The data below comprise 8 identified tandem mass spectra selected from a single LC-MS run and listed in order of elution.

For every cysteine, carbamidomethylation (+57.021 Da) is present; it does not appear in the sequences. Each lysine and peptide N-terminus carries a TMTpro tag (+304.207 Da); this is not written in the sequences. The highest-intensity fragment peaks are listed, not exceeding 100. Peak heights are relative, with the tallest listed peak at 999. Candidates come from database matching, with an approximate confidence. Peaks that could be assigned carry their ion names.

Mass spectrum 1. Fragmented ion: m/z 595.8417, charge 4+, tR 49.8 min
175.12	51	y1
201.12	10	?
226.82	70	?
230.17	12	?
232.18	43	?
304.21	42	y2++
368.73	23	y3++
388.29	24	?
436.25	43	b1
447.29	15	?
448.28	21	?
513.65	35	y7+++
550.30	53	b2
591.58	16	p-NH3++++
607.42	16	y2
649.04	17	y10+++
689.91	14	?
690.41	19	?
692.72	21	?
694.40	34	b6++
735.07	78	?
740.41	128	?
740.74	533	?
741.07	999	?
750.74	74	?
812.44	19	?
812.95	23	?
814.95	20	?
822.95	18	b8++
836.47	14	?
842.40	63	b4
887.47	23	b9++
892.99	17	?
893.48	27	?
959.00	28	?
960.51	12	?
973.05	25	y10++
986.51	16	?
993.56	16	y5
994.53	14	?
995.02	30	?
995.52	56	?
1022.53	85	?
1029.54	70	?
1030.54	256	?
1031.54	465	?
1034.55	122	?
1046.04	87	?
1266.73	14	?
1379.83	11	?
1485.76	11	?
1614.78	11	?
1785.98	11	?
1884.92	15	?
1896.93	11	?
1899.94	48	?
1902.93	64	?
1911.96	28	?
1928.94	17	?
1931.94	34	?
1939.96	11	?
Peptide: MNYEIKQEEKR, 90%
Calculated monoisotopic mass: 2379.3402 Da
Measured neutral mass: 2379.338 Da
Residues the ladder does not order: Y3-E4, I5-K6, Q7-E8

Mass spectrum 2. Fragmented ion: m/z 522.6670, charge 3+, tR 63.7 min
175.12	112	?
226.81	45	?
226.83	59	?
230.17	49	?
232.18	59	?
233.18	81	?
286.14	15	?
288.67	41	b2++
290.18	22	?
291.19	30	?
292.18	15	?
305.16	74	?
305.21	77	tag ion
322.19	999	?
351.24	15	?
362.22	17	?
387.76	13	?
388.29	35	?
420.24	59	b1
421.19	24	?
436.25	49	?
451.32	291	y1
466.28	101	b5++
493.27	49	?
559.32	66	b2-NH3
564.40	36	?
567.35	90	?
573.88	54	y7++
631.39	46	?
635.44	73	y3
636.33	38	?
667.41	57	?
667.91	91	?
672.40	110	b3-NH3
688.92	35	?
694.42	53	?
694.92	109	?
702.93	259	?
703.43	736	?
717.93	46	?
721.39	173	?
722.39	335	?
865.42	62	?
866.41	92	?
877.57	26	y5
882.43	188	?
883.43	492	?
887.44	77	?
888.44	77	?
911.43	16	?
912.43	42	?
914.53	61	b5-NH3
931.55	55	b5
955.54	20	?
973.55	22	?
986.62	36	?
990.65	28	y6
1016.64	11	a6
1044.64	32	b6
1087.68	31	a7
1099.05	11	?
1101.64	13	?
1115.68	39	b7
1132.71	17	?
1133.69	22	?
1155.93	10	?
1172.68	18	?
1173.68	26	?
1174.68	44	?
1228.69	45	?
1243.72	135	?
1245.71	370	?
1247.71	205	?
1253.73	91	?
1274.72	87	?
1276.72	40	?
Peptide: DRILELAK, 90%
Calculated monoisotopic mass: 1564.9798 Da
Measured neutral mass: 1564.979 Da
Residues the ladder does not order: L4-E5

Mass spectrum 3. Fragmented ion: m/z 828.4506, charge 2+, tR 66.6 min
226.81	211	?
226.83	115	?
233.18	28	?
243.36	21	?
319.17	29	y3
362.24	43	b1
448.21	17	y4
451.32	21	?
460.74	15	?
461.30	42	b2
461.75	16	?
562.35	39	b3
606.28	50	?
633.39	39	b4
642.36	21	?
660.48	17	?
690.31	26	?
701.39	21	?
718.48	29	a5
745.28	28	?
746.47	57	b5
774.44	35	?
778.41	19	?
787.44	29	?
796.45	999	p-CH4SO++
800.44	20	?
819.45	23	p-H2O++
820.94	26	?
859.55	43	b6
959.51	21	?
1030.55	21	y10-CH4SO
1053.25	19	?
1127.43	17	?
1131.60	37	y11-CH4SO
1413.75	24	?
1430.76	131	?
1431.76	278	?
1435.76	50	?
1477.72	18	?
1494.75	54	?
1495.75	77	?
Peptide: GVTAIITM[Oxidation]TESGR, 90%
Calculated monoisotopic mass: 1654.8885 Da
Measured neutral mass: 1654.887 Da
Residues the ladder does not order: T7-T9, S11-R13

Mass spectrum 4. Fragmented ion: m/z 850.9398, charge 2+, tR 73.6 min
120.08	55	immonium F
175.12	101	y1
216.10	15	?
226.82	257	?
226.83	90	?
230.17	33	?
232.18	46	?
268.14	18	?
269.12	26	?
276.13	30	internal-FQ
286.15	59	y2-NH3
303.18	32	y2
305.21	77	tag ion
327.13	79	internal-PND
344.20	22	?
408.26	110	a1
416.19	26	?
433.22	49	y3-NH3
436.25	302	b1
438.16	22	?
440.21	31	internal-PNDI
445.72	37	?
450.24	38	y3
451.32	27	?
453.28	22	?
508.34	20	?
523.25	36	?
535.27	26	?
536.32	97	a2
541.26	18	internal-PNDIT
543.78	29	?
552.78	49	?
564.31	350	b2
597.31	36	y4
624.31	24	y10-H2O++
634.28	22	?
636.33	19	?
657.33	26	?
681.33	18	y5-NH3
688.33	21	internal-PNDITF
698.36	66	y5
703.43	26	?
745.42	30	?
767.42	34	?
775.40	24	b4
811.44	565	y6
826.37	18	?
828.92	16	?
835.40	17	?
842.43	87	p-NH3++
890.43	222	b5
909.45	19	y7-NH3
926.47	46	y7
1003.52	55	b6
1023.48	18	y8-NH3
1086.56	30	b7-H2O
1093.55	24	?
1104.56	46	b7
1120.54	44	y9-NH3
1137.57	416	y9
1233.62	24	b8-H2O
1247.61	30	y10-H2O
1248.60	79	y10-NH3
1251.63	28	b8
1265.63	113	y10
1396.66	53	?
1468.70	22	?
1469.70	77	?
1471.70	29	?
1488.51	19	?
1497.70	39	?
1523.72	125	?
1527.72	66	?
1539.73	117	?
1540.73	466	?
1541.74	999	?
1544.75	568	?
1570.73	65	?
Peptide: MQPNDITFFQR, 99%
Calculated monoisotopic mass: 1699.8677 Da
Measured neutral mass: 1699.865 Da
Residues the ladder does not order: P3-N4

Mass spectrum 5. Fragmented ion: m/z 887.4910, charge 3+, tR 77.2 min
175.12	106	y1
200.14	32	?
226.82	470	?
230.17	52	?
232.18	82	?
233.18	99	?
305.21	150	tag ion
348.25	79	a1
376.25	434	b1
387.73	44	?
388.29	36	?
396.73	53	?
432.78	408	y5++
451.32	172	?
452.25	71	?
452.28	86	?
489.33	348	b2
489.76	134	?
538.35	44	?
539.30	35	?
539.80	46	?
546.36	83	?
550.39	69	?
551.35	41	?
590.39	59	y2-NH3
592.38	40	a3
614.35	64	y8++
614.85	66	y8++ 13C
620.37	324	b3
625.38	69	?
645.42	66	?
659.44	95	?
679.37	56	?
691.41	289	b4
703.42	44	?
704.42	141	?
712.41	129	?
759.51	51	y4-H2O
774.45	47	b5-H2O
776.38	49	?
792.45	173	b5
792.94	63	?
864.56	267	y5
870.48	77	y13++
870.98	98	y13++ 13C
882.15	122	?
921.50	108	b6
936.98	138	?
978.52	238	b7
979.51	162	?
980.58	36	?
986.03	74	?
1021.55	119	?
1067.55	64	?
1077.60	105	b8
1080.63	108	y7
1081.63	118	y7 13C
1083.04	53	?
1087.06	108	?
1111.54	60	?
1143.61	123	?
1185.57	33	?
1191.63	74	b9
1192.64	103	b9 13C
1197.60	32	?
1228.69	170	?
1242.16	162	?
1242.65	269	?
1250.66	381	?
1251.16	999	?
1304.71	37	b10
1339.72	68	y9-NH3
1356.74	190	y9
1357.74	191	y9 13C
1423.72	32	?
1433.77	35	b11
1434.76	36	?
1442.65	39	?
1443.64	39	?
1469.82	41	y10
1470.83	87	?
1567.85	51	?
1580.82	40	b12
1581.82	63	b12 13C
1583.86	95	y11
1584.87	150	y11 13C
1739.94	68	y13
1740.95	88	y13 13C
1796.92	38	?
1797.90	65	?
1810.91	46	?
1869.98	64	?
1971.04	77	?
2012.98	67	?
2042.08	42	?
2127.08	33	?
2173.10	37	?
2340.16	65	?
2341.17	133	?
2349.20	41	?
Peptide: ALMATEGVNIEFTDSGIKR, 99%
Calculated monoisotopic mass: 2659.4500 Da
Measured neutral mass: 2659.451 Da
Residues the ladder does not order: T13-D14, S15-K18

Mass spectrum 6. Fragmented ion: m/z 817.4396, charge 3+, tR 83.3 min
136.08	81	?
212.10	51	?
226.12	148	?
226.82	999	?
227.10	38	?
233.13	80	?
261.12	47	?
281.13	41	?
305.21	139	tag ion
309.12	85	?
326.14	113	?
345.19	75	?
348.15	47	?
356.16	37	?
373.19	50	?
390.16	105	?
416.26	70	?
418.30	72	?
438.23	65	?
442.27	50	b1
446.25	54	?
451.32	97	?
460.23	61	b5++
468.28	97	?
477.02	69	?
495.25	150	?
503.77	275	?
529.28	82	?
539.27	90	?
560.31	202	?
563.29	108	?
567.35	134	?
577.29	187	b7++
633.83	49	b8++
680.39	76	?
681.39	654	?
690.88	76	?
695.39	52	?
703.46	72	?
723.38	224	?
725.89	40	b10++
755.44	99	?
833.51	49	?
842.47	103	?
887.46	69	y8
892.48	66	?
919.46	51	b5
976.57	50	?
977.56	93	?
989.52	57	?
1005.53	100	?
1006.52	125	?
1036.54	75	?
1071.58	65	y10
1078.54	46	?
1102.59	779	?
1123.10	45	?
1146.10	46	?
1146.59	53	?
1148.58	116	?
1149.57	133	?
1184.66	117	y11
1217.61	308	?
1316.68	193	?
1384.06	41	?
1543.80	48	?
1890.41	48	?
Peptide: HSFNEPHILAIAQAIAEER, 90%
Calculated monoisotopic mass: 2449.3038 Da
Measured neutral mass: 2449.297 Da
Residues the ladder does not order: S2-E5, P6-H7, A12-R19

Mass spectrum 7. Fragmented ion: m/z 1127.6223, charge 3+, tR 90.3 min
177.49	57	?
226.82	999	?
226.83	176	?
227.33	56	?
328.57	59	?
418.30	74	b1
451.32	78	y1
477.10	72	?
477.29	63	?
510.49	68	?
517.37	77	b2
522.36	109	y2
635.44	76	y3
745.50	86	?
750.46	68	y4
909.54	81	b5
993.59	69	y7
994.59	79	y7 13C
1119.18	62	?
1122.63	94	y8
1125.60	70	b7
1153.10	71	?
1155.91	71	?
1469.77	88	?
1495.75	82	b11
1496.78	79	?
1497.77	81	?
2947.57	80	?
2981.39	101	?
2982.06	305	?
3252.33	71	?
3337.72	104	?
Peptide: LVTYQTDANGQPVNQILVEAATDIAK, 90%
Calculated monoisotopic mass: 3379.8484 Da
Measured neutral mass: 3379.845 Da
Residues the ladder does not order: T3-Q5, T6-D7, A8-Q11, P12-V18, A20-T22

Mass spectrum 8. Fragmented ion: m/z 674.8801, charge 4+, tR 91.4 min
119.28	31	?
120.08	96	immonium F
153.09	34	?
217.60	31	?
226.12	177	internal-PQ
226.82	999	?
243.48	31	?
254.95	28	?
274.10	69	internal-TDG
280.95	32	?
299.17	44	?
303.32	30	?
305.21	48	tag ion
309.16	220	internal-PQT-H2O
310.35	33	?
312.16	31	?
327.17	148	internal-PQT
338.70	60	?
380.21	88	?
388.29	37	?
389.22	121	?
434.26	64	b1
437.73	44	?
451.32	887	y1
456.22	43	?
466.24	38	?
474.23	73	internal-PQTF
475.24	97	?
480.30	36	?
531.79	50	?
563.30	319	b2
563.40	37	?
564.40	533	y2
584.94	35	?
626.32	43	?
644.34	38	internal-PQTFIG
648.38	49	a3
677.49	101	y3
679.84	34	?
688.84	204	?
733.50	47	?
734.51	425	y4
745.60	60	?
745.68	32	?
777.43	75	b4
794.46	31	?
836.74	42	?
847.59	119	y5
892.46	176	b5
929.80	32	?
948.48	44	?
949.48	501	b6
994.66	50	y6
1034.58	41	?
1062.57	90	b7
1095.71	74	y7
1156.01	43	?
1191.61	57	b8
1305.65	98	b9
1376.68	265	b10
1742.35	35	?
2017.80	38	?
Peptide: EEITDGLENAPQTFIGLLK, 99%
Calculated monoisotopic mass: 2695.4929 Da
Measured neutral mass: 2695.491 Da
Residues the ladder does not order: I3-T4, P11-Q12

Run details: The protease here was trypsin. Recorded on Orbitrap Fusion Lumos.